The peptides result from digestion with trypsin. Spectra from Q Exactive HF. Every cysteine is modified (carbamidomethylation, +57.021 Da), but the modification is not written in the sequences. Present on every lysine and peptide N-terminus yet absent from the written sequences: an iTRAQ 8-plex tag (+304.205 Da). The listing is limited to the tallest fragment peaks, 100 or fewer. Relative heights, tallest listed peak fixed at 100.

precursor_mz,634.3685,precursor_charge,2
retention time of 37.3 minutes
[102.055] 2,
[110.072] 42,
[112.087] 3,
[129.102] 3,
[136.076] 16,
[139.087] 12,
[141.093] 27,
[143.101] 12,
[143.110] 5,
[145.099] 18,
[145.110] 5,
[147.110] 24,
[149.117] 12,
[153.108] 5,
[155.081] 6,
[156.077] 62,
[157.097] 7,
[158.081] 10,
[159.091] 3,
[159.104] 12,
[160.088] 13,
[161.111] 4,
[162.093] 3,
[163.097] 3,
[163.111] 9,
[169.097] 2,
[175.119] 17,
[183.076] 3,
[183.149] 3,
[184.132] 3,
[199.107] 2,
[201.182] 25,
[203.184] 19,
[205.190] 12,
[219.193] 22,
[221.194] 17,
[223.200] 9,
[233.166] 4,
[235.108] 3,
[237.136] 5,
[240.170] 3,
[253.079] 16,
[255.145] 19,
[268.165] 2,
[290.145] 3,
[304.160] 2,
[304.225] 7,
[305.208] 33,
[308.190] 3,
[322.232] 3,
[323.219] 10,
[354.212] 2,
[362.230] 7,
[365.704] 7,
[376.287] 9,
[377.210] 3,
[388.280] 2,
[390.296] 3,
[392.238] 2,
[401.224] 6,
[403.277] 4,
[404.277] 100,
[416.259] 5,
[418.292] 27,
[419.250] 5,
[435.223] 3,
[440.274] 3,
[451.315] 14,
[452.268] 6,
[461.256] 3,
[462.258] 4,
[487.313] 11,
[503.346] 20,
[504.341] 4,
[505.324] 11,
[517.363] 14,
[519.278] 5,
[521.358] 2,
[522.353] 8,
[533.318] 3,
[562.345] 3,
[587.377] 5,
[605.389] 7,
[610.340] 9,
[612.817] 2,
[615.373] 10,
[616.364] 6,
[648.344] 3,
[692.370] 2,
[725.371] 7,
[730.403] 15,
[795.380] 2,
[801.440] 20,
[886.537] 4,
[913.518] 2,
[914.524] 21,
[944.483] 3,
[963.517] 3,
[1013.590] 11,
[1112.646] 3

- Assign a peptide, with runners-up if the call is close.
  #1 GGPVDALVVH	99%

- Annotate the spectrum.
  156.08,y1+
255.15,y2+
354.21,y3+
362.23,b1+
419.25,b2+
615.37,b4+
730.40,b5+
801.44,b6+
914.52,b7+
1013.59,b8+
1112.65,b9+
587.38,a4+
110.07,Imm-H

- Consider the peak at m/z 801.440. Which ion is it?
  m/z 801.440 = b6+; the first 6 residues (GGPVDA), charge 1+.